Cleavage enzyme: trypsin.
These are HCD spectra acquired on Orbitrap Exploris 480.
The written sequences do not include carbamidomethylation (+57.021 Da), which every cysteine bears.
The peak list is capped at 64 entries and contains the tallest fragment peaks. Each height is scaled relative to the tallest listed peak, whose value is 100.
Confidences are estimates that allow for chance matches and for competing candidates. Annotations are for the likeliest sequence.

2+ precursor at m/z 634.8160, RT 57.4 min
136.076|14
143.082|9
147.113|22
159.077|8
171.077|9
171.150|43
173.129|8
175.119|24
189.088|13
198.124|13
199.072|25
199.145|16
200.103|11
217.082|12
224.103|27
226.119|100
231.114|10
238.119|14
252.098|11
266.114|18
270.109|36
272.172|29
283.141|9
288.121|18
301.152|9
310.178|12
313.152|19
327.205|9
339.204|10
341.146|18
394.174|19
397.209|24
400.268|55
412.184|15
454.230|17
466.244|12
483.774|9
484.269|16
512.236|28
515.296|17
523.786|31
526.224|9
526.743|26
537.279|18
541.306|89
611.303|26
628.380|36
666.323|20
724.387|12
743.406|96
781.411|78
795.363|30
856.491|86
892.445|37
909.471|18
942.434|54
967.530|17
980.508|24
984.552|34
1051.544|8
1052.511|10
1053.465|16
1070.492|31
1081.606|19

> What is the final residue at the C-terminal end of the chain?
Arginine, i.e. R.

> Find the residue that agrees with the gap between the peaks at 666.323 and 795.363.
The difference is 129.040, which corresponds to glutamate (E), residue mass 129.043.

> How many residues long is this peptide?
Its length is 10 residues.

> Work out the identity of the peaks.
175.119 y1 +R | 466.244 y3 +YQ | 537.279 y4 +A | 666.323 y5 +E | 795.363 y6 +E | 942.434 y7 +F | 1070.492 y8 +Q | 199.145 b2 +VV | 327.205 b3 +Q | 1053.465 y8-NH3 | 526.743 y8-H2O++ | 310.178 b3-NH3 | 171.150 a2 | 136.076 immonium Y

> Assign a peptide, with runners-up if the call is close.
VVQFEEAYQR
Reliability: 99%
Not ruled out: none
Apparently also in the isolation window: ESAAQGLVDSYK, charge 2, m/z 634.31; its peaks: 147.113 y1 | 217.082 b2 | 288.121 b3 | 397.209 y3 | 512.236 y4 | 611.303 y5 | 724.387 y6 | 781.411 y7 | 909.471 y8 | 980.508 y9 | 1051.544 y10